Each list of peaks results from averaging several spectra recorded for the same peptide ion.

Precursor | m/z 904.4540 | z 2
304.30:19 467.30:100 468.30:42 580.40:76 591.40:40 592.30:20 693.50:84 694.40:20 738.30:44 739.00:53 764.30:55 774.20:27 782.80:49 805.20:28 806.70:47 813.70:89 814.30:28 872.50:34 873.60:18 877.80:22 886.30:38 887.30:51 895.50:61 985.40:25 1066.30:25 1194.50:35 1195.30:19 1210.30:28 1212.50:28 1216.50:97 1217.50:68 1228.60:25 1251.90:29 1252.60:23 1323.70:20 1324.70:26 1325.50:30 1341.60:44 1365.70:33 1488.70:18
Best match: NEAGANGQM[Oxidation]ILLLYER
Conf.: firm, 99%
Modified residues: oxidation on M9
Calculated mass: 1806.8934 Da
Bond coverage: 9 of 15
Protein: Autophagy-related protein 101 (atg101, O13978)
Location: 73-88
Species: Schizosaccharomyces pombe
Order not fixed by the main ion series: N1-E2, A3-A5, Q8-I10, E15-R16
Peak assignments: y3 = 467.30, y5 = 693.50, y4 = 580.40, precursor-H2O++ = 895.50, y14++ = 782.80, y6 = 806.70, b13 = 1341.60, y3 isotope = 468.30, y9 = 1194.50, y11 = 1365.70, y10 = 1251.90, y14-H2O++ = 774.20, b13-NH3 = 1324.70, b12 = 1228.60, b10-NH3 = 985.40, y5 isotope = 694.40, b13-H2O = 1323.70, y9 isotope = 1195.30, y2 = 304.30

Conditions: organism=Schizosaccharomyces pombe. Fragmentation mode: CID. Low-resolution MS/MS; allow 0.5 m/z on fragment masses.